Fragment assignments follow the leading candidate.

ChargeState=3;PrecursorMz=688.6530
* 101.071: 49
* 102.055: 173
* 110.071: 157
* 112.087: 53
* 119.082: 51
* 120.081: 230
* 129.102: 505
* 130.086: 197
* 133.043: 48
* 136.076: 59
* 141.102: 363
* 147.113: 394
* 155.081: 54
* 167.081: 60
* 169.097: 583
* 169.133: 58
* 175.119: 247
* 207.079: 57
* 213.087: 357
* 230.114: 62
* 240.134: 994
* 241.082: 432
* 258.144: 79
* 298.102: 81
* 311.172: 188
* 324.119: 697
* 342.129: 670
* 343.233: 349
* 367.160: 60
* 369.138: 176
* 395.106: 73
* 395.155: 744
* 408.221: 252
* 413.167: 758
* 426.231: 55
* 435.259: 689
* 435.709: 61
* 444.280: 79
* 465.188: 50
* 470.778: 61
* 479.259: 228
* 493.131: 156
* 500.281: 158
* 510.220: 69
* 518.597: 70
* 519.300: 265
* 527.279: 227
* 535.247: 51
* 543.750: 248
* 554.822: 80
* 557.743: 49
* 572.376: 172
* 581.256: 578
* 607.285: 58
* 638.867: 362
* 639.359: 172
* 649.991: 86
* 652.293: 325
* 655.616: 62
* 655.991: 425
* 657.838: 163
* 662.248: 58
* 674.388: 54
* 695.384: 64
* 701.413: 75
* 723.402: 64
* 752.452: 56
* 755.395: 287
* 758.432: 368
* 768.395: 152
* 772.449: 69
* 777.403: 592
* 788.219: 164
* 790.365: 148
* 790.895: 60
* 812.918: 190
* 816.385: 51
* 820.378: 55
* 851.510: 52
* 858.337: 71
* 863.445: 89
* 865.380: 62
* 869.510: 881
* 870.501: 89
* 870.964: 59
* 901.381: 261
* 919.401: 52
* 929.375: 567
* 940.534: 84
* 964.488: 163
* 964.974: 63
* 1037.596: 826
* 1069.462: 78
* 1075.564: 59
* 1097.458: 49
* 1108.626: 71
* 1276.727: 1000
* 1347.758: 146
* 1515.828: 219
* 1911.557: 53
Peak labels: y1 +K (147.113) | y3 +PV (343.233) | y4 +T (444.280) | y5 +K (572.376) | y6 +E (701.413) | y7 +A (772.449) | y8 +P (869.510) | y8 2+ (435.259) | y9 +A (940.534) | y9 2+ (470.778) | y10 +P (1037.596) | y10 2+ (519.300) | y11 +A (1108.626) | y11 2+ (554.822) | y13 +PA (1276.727) | y13 2+ (638.867) | y14 +A (1347.758) | y14 2+ (674.388) | y16 +PA (1515.828) | y16 2+ (758.432) | b7 (788.219) | y1-H2O (129.102) | y1-NH3 (130.086) | y8-H2O (851.510) | b9-H3PO4 (858.337) | b10-H3PO4 (929.375) | b12-H3PO4 (1097.458) | b18-NH3 2+ (901.381) | parent-H3PO4 3+ (655.991) | APA internal (240.134) | APAA internal (311.172) | PAAPA internal (408.221) | PAEK internal (426.231) | PAAPAA internal (479.259) | PAEKT internal (527.279) | imm(E) (102.055)
Likeliest peptide: S[Phospho]ET[Phospho]APAAPAAPAPAEKTPVK (99%)
Modifications: phosphorylation on S1 and phosphorylation on T3; Share of listed intensity explained: 49%; Bond coverage: 13 of 19; From protein: Histone H1.4 (H1-4, P10412); Protein positions: 2-21; Protein's organism: Homo sapiens; Observed mass: 2062.937 Da

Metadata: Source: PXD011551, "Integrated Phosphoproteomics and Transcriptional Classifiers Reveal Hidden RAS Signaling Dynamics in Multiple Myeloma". Derived from Homo sapiens. Conditions of this sample: health: multiple myeloma; strain: MM.1S; extract: phosphopeptide enrichment (Fe3+-IMAC). Protease used: trypsin. Acquired on Q Exactive Plus with HCD.